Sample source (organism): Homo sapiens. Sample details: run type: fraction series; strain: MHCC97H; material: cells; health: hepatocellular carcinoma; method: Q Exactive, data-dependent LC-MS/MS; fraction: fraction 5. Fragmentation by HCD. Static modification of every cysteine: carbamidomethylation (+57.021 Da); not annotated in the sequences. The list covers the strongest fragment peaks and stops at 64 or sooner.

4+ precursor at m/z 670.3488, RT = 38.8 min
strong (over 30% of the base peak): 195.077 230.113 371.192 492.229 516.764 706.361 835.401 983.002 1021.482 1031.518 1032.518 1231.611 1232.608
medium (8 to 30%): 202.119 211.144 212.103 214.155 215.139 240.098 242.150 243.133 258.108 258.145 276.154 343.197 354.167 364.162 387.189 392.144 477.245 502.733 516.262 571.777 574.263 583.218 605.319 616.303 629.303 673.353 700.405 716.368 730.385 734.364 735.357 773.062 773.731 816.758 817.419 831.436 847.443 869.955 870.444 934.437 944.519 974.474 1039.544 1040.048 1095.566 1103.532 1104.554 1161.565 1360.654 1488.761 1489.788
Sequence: TQLEQLPEHIKEPIWETLSEEK as its M+1 isotope (good, 90%)
Mods: none
Chemical formula: C120H189N29O40
Calculated mass: 2676.3647 Da
Backbone bonds with an ion: 14 of 21
Protein's organism: Homo sapiens
Measured neutral mass: 2677.366 Da (M+1 peak)
Fragment assignments: 276.15 (y2); 492.23 (y4); 605.32 (y5); 706.36 (y6); 835.40 (y7); 1021.48 (y8); 1231.61 (y10); 1360.65 (y11); 1488.76 (y12); 869.96 (y14++); 983.00 (y16++); 1039.54 (y17++); 816.76 (y20+++); 230.11 (b2); 343.20 (b3); 258.15 (y2-H2O); 387.19 (y3-H2O); 502.73 (y8-NH3++); 212.10 (b2-H2O); 202.12 (a2); 211.14 (int LP); 214.16 (int QL-CO); 215.14 (int TL); 240.10 (int EQ-H2O); 242.15 (int QL); 243.13 (int LE); 258.11 (int EQ); 364.16 (int PEH); 371.19 (int QLE); 477.25 (int LPEH); 1040.05 (y17++ isotope); 1232.61 (y10 isotope)